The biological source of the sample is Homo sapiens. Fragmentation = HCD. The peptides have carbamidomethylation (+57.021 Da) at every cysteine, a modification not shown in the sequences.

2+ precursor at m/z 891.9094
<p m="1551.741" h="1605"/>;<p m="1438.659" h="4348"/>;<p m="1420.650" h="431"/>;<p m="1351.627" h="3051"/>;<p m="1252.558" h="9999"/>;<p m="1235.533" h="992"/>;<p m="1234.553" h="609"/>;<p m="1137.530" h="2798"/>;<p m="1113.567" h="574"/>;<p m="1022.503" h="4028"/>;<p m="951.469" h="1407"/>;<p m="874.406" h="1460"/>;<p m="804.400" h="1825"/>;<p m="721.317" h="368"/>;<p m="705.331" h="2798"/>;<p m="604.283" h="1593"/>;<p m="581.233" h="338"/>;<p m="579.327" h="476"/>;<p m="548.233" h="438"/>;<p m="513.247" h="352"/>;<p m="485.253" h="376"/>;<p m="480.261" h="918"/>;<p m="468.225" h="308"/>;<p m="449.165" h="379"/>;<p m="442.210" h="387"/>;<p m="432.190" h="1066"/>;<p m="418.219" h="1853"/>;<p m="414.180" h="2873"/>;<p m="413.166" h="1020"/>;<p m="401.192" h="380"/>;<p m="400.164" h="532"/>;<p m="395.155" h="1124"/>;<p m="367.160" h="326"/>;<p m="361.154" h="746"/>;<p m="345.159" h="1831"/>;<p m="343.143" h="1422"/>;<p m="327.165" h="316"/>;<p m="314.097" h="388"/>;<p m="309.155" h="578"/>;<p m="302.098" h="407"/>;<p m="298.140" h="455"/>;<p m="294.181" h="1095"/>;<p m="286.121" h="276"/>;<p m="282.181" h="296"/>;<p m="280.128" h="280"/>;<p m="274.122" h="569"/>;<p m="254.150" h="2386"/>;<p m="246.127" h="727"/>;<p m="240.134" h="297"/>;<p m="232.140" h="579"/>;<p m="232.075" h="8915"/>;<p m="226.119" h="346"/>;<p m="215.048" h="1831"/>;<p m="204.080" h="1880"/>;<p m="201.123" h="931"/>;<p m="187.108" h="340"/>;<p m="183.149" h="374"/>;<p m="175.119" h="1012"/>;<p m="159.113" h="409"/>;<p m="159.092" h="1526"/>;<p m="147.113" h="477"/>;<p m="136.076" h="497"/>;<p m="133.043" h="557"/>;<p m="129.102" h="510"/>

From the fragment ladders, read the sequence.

The uncharged mass of the precursor at m/z 891.9094 (2+) is 1781.804 Da.

y ladder (C-terminus first), start = water + proton (19.018):
y1 175.119: +156.101 = R
y2 232.140: +57.021 = G
y3 418.219: +186.079 = W
y 604.283: +186.064 = a gap that fits W, or A + D, or E + G (order open)
y 705.331: +101.048 = T
y 804.400: +99.069 = V
y 951.469: +147.069 = F
y 1022.503: +71.034 = A
y 1137.530: +115.027 = D
y 1252.558: +115.028 = a gap consistent with D
y 1351.627: +99.069 = V
y 1438.659: +87.032 = S
y 1551.741: +113.082 = L/I
Subtracting the last y ion from MH+: 231.07 = a gap that fits A + C(+57.02) (order open)

b series | from N-terminus | start H+ (1.007):
b2 232.075: +231.068 = a gap that fits A + C(+57.02) (order open)
b3 345.159: +113.084 = L/I
b4 432.190: +87.031 = S

What the steps support is (231.068 Da)LSV(115.028 Da)DAFVT(186.064 Da)WGR; they leave the rest open. Mass does not tell L from I, so L stands for either.

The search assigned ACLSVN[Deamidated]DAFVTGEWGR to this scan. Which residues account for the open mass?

231.068: AC[Carbamidomethyl], 231.068 by calculation
115.028: N[Deamidated], 115.027 by calculation
186.064: GE, 186.064 by calculation
Its calculated mass is 1781.804 Da, and the precursor gives 1781.804.

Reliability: 99%
Fragment ions:
mz,ion
1252.558,y11+
232.075,b2+
1438.659,y13+
1022.503,y9+
1351.627,y12+
414.180,b4-H2O+
705.331,y6+
1137.530,y10+
204.080,a2+
418.219,y3+
345.159,b3+
804.400,y7+
1551.741,y14+
604.283,y5+
159.092,imm W
343.143,int. CLS-H2O
951.469,y8+
432.190,b4+
175.119,y1+
1235.533,y11-NH3+
201.123,int. LS
361.154,int. CLS
246.127,int. CL-CO
1234.553,y11-H2O+
232.140,y2+
274.122,int. CL
133.043,imm C(cam)
1420.650,y13-H2O+
159.113,int. SV-CO
302.098,int. N[Deamidated]DA
401.192,y3-NH3+
449.165,int. N[Deamidated]DAF
513.247,b5-H2O+
187.108,int. SV